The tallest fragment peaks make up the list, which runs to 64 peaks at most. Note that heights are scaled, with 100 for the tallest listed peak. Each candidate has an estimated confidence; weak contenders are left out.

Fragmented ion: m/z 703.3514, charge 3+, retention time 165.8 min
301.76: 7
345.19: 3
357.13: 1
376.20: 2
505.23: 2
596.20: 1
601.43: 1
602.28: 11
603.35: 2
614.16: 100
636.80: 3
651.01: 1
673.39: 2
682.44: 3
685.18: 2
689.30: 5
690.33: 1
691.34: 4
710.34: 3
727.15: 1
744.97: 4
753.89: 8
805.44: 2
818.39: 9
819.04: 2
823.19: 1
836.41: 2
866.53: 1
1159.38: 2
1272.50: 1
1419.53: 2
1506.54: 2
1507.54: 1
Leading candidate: EQLQDMGLEDLFSPEK[TMT6plex]
Conf.: 0.99
Formula: C89[13C]4H147N20[15N]O32S
Matched intensity: 90%
Precursor neutral mass: 2107.032 Da
Residues the ladder does not order: E1-D5, G7-D10
Peak annotations: 301.76 y3^2+, 345.19 y4^2+, 376.20 y1, 505.23 y2, 602.28 y3, 603.35 y3 iso1, 614.16 b5, 636.80 b11^2+, 682.44 y10^2+, 689.30 y4, 690.33 y4 iso1, 710.34 b12^2+, 744.97 b13-18^2+, 753.89 b13^2+, 818.39 y5-18, 836.41 y5, 1159.38 b10, 1272.50 b11, 1419.53 b12, 1506.54 b13, 1507.54 b13 iso1

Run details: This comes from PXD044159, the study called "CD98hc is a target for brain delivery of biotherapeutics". The sample was obtained from Homo sapiens. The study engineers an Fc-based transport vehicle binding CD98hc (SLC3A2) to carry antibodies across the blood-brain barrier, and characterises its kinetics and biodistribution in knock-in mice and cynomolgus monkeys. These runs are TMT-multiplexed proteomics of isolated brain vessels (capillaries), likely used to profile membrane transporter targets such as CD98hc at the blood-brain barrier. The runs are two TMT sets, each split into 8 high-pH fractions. Brain capillaries lysed in DDM buffer, sonicated, reduced/alkylated, TCA-precipitated, LysC/trypsin digested, TMT 10-plex labelled, pooled, high-pH reversed-phase fractionated into 8 fractions; LC-MS2/MS3 on Orbitrap Fusion. Enzyme: trypsin. Acquired on Orbitrap Fusion with CID. Fragments were measured at unit resolution, so match them within 0.5 m/z.